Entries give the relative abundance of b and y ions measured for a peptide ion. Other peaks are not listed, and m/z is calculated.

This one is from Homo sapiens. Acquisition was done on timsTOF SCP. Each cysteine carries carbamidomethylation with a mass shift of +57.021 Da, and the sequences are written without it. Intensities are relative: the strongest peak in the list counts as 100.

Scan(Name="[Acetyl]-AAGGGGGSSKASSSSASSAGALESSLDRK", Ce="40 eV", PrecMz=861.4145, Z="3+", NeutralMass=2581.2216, peak_mz=[299.135, 303.214, 356.156, 413.178, 417.719, 465.717, 470.199, 538.291, 552.749, 557.231, 573.809, 618.357, 660.841, 696.360, 705.389, 782.845, 834.432, 843.396, 947.516, 969.990, 1013.506, 1017.460, 1018.553, 1075.574, 1104.492, 1146.611], int=[29, 75, 9, 92, 69, 49, 50, 64, 87, 15, 50, 37, 58, 100, 38, 26, 64, 23, 10, 81, 64, 60, 28, 21, 67, 33], annotation=["b4", "y2", "b5", "b6", "y7²⁺", "b12²⁺", "b7", "y10²⁺", "b14²⁺", "b8", "y11²⁺", "y5", "y13²⁺", "y14²⁺", "y6", "b20²⁺", "y7", "b11", "y8", "y20²⁺", "y21²⁺", "b13", "y9", "y10", "b14", "y11"])

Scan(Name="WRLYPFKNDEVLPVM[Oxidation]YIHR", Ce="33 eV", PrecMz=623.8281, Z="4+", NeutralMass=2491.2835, peak_mz=[312.178, 343.188, 358.698, 417.718, 425.262, 456.272, 466.245, 522.787, 553.301, 572.321, 588.325, 610.814, 619.335, 675.336, 694.356, 716.388, 724.870, 735.361, 751.377, 834.429, 931.482, 991.551, 1091.064], int=[100, 50, 65, 67, 24, 74, 92, 57, 85, 61, 85, 90, 54, 40, 91, 87, 63, 60, 63, 20, 31, 41, 42], annotation=["y2", "b2", "b5²⁺", "y6²⁺", "y3", "b3", "y7²⁺", "y8²⁺", "b8²⁺", "y9²⁺", "y4", "b9²⁺", "b4", "b10²⁺", "y11²⁺", "b5", "b11²⁺", "y5", "y12²⁺", "y6", "y7", "b7", "b17²⁺"])

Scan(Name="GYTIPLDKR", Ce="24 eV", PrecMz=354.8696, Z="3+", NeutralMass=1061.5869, peak_mz=[303.214, 418.241, 531.325, 628.378, 842.509], int=[100, 44, 33, 38, 30], annotation=["y2", "y3", "y4", "y5", "y7"])

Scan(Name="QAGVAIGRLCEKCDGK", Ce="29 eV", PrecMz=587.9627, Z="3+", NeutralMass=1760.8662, peak_mz=[257.124, 319.161, 583.276, 611.787, 668.329, 703.848, 753.382, 781.893], int=[95, 91, 88, 78, 54, 100, 69, 90], annotation=["b3", "y3", "y9²⁺", "y10²⁺", "y11²⁺", "y12²⁺", "y13²⁺", "y14²⁺"])

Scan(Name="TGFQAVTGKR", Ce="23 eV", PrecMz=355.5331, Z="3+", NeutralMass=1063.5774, peak_mz=[360.235, 380.227, 434.203, 461.283, 560.352, 631.389, 759.447], int=[64, 93, 56, 100, 85, 69, 36], annotation=["y3", "y7²⁺", "b4", "y4", "y5", "y6", "y7"])

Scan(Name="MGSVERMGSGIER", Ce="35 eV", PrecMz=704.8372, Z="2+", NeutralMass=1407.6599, peak_mz=[276.101, 417.246, 474.267, 504.212, 561.299, 618.321, 660.313, 749.361], int=[76, 100, 64, 58, 50, 59, 80, 35], annotation=["b3", "y3", "y4", "b5", "y5", "y6", "b6", "y7"])

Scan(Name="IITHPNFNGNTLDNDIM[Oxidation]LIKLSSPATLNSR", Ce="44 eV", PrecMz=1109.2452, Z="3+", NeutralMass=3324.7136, peak_mz=[328.223, 376.194, 465.282, 469.248, 758.416, 845.448, 932.480, 1109.591, 1173.659, 1286.743], int=[59, 100, 71, 27, 80, 42, 13, 97, 45, 10], annotation=["b3", "y3", "b4", "b8²⁺", "y7", "y8", "y9", "y20²⁺", "y11", "y12"])

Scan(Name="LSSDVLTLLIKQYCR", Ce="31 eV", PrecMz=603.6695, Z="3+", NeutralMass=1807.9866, peak_mz=[335.150, 377.687, 403.182, 434.229, 490.771, 498.213, 502.251, 597.837, 626.271, 654.379, 656.398, 703.913, 716.383, 754.366, 761.427, 804.943, 848.459, 867.451, 980.535, 1093.619, 1194.666], int=[33, 94, 47, 73, 36, 42, 39, 30, 60, 53, 16, 83, 31, 43, 100, 35, 63, 15, 16, 54, 35], annotation=["y2", "y5²⁺", "b4", "y6²⁺", "y7²⁺", "y3", "b5", "y9²⁺", "y4", "y10²⁺", "b12²⁺", "y11²⁺", "b7", "y5", "y12²⁺", "y13²⁺", "y14²⁺", "y6", "y7", "y8", "y9"])